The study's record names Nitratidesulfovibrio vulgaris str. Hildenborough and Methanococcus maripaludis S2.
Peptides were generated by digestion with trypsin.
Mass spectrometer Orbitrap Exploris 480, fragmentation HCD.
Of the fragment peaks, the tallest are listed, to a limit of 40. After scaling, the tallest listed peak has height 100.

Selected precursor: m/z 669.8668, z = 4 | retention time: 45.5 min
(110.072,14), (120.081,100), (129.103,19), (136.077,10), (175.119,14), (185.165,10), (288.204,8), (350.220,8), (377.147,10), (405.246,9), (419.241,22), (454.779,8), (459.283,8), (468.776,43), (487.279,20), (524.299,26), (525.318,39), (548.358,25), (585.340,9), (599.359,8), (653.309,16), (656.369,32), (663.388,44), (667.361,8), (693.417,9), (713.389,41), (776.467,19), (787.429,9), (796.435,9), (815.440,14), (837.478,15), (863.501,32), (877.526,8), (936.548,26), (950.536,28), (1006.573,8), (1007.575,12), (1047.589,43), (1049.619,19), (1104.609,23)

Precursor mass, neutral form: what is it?
From (m/z − 1.00728) × 4 we get 2675.438 Da.

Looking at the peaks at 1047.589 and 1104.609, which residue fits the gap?
gap=57.020; residue=glycine (G); residue mass=57.021

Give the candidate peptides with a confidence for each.
VLHHPGPVVLFDNFGPSSLDFILR [99%]

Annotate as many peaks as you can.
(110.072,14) imm. H, (120.081,100) imm. F, (129.103,19) ?, (136.077,10) ?, (175.119,14) y1, (185.165,10) a2, (288.204,8) y2, (350.220,8) b3, (377.147,10) int FDN, (405.246,9) ?, (419.241,22) b8++, (454.779,8) ?, (459.283,8) a4, (468.776,43) b9++, (487.279,20) b4, (524.299,26) y9++, (525.318,39) b10++, (548.358,25) y4, (585.340,9) ?, (599.359,8) ?, (653.309,16) ?, (656.369,32) b12++, (663.388,44) y5, (667.361,8) ?, (693.417,9) ?, (713.389,41) b13++, (776.467,19) y6, (787.429,9) ?, (796.435,9) ?, (815.440,14) b15++, (837.478,15) b8, (863.501,32) y7, (877.526,8) ?, (936.548,26) b9, (950.536,28) y8, (1006.573,8) ?, (1007.575,12) ?, (1047.589,43) y9, (1049.619,19) b10, (1104.609,23) y10

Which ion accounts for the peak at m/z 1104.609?
The ion y10 accounts for m/z 1104.609: the last 10 residues (GPSSLDFILR), charge 1+.